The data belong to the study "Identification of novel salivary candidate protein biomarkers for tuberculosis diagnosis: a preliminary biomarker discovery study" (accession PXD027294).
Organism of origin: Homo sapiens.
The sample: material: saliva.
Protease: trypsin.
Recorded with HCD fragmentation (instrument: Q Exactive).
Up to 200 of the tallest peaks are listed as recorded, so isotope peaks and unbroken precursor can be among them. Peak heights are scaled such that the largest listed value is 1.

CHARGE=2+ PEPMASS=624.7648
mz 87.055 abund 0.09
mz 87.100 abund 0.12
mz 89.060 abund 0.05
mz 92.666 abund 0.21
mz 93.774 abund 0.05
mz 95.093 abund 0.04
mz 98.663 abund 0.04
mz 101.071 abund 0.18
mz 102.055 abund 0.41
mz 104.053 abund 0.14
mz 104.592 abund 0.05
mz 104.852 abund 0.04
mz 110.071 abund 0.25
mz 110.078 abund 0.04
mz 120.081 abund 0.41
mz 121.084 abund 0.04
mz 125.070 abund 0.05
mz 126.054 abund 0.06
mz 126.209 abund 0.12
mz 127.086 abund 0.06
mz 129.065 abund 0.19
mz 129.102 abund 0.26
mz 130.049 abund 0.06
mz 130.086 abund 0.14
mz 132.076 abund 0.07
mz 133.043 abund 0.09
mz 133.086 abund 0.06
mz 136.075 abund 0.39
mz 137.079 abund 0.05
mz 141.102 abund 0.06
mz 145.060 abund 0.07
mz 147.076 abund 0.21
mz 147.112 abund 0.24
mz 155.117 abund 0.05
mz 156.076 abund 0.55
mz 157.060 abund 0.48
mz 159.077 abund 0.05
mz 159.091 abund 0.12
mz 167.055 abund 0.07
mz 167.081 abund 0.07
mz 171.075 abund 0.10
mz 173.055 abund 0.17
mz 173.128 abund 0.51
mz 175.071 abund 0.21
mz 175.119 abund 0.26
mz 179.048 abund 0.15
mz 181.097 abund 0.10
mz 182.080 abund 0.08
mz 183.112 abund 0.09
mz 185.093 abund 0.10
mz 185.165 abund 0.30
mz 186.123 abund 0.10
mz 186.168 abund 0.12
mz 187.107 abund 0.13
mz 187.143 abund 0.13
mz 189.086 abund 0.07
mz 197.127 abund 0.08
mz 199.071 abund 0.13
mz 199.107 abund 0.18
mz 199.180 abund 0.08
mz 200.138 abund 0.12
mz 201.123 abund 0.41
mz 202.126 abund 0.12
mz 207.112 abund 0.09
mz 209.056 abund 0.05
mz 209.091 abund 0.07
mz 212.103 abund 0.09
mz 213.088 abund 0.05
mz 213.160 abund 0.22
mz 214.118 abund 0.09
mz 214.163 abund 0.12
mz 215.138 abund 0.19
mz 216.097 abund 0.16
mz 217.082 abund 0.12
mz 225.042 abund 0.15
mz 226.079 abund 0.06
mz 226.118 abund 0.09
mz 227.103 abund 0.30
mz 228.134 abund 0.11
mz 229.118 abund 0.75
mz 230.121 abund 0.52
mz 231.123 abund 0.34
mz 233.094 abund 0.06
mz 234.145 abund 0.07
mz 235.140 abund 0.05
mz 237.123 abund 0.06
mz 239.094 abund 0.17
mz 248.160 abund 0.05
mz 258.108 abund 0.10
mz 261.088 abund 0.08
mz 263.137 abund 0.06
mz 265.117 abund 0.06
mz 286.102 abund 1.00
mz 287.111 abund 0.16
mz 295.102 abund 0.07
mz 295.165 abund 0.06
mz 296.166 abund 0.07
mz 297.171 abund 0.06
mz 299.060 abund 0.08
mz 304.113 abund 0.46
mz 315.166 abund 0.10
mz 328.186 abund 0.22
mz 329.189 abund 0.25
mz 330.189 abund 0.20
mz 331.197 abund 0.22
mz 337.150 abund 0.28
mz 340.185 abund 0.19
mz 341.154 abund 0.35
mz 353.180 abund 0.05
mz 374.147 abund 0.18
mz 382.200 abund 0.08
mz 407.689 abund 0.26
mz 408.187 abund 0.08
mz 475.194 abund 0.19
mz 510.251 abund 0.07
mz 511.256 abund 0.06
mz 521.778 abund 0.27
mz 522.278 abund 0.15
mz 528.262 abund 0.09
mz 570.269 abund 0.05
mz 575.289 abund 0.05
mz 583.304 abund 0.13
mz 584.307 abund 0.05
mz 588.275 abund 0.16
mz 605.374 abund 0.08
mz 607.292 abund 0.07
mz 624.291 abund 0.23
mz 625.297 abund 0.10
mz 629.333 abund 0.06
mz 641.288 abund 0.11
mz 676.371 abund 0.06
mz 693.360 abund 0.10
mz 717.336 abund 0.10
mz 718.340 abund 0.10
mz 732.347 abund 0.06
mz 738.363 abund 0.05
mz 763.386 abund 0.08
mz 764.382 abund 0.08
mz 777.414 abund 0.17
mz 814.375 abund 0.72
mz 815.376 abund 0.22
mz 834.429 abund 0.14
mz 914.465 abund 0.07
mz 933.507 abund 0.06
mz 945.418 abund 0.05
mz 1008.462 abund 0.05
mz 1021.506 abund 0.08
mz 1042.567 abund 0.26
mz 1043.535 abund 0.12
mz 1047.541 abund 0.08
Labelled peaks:
mz,ion
156.08,y1 +H
374.15,y3 +SM
475.19,y4 +T
588.28,y5 +L
814.38,y7 +PE
407.69,y7^2
945.42,y8 +M
175.07,b2 +SS
304.11,b3 +E
570.27,y5-H2O
157.06,b2-H2O
286.10,b3-H2O
147.08,a2
340.19,internal PEL
528.26,internal PELTS
102.06,imm E
104.05,imm M
110.07,imm H
408.19,y7^2 iso1
815.38,y7 iso1
Call: SSEMPELTSMH
Confidence: firm
Molecular formula: C50H81N13O20S2
Calculated mass: 1247.5162 Da
Precursor error: -0.9 ppm
Source protein: Myeloperoxidase (MPO, P05164)
Location: 406-416
Taxon: Homo sapiens
Measured neutral mass: 1247.515 Da